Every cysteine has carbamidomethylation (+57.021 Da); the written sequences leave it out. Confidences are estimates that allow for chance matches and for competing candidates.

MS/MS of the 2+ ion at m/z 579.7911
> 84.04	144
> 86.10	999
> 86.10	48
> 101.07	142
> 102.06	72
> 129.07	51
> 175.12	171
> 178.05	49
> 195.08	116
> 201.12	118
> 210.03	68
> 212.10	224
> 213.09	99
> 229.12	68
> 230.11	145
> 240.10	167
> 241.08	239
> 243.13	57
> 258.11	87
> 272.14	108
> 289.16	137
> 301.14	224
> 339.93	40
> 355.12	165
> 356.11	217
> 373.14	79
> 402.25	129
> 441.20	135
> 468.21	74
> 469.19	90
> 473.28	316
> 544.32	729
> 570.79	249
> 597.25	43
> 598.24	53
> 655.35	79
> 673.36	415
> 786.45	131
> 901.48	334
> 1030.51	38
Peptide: QEDLEAAINR
Reliability: 0.99
Calculated monoisotopic mass: 1157.5677 Da
Mass error: -0.0 ppm
Explained intensity: 85%
Bond coverage: 9 of 9
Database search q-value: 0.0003
Taxon: Chlamydomonas reinhardtii
Neutral mass: 1157.568 Da
Peaks accounted for:
ion	m/z
y1	175.12
y2	289.16
y3	402.25
y4	473.28
y5	544.32
y6	673.36
y7	786.45
y8	901.48
y9	1030.51
b2	258.11
b3	373.14
y2-17	272.14
y6-18	655.35
b2-18	240.10
b2-17	241.08
b3-18	355.12
b3-17	356.11
b4-18	468.21
b4-17	469.19
b5-18	597.25
b5-17	598.24
a1	101.07
a2	230.11
precursor-18(2+)	570.79
int(DL-28)	201.12
int(DL)	229.12
int(LE)	243.13
imm(E-18)	84.04
imm(L/I)	86.10
imm(E)	102.06

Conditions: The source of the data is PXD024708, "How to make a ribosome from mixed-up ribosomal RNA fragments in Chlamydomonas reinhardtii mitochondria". The analysed material came from Chlamydomonas reinhardtii. The peptides come from proteins digested with trypsin. Tandem mass spectra were obtained on Q Exactive.